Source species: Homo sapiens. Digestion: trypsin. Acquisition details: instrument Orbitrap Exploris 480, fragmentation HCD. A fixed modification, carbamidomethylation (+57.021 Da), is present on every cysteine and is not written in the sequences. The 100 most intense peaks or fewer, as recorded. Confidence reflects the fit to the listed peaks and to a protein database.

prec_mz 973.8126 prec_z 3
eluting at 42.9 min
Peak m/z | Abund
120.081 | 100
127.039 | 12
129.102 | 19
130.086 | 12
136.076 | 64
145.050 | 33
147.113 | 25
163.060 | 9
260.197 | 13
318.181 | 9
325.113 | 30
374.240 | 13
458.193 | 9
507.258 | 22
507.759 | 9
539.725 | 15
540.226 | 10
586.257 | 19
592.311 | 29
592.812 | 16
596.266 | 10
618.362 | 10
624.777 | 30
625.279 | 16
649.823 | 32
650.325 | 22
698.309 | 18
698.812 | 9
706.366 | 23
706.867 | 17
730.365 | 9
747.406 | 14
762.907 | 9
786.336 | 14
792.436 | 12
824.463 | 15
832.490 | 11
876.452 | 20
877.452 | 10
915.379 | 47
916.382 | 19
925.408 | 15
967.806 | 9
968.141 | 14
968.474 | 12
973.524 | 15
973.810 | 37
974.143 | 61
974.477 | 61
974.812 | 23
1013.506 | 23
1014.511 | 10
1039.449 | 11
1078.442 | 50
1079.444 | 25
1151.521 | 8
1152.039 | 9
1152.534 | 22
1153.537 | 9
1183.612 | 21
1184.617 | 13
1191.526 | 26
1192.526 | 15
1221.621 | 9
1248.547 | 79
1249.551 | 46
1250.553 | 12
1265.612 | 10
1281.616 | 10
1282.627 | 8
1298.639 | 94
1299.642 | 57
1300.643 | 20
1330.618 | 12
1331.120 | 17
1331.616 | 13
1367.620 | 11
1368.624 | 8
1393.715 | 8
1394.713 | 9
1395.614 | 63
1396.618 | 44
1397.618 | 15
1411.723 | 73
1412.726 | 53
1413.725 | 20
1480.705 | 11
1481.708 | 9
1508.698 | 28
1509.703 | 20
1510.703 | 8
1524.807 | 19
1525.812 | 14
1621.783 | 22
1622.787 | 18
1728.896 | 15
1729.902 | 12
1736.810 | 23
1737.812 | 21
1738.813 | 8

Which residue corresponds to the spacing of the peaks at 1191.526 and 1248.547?
The gap equals 57.021 and corresponds to glycine (G), which has a residue mass of 57.021.

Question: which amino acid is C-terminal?
Lysine, i.e. K.

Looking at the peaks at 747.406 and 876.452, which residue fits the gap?
The difference is 129.046, which corresponds to glutamate (E), residue mass 129.043.

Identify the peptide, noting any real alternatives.
GRQEDAEEYLGFILN(+0.98)GLHEEMLNLK (prob. 0.99)

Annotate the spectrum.
120.081 immonium F, 129.102 y1-H2O, 130.086 y1-NH3, 136.076 immonium Y, 147.113 y1, 260.197 y2, 318.181 LGF internal, 374.240 y3, 458.193 b8++, 507.258 y8++, 507.759 y8++ isotope, 539.725 b9++, 540.226 b9++ isotope, 586.257 b5, 592.311 y10++, 592.812 y10++ isotope, 596.266 b10++, 618.362 y5, 624.777 b11++, 625.279 b11++ isotope, 649.823 y11++, 650.325 y11++ isotope, 698.309 b12++, 698.812 b12++ isotope, 706.366 y12++, 706.867 y12++ isotope, 747.406 y6, 762.907 y13++, 786.336 b7, 876.452 y7, 877.452 y7 isotope, 915.379 b8, 916.382 b8 isotope, 967.806 precursor-H2O+++, 968.141 precursor-H2O+++ isotope, 968.474 precursor-H2O+++ 2nd isotope, 973.810 precursor+++, 974.143 precursor+++ isotope, 974.477 precursor+++ 2nd isotope, 974.812 precursor+++ 3rd isotope, 1013.506 y8, 1014.511 y8 isotope, 1078.442 b9, 1079.444 b9 isotope, 1183.612 y10, 1184.617 y10 isotope, 1191.526 b10, 1192.526 b10 isotope, 1248.547 b11, 1249.551 b11 isotope, 1250.553 b11 2nd isotope, 1281.616 y11-NH3, 1282.627 y11-NH3 isotope, 1298.639 y11, 1299.642 y11 isotope, 1300.643 y11 2nd isotope, 1330.618 b23++, 1331.120 b23++ isotope, 1331.616 b23++ 2nd isotope, 1367.620 a12, 1368.624 a12 isotope, 1393.715 y12-H2O, 1394.713 y12-H2O isotope, 1395.614 b12, 1396.618 b12 isotope, 1397.618 b12 2nd isotope, 1411.723 y12, 1412.726 y12 isotope, 1413.725 y12 2nd isotope, 1480.705 a13, 1481.708 a13 isotope, 1508.698 b13, 1509.703 b13 isotope, 1510.703 b13 2nd isotope, 1524.807 y13, 1525.812 y13 isotope, 1621.783 b14, 1622.787 b14 isotope, 1728.896 y15, 1729.902 y15 isotope, 1736.810 b15, 1737.812 b15 isotope, 1738.813 b15 2nd isotope

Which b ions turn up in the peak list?
b5, b7, b8, b9, b10, b11, b12, b13, b14, b15 and b23.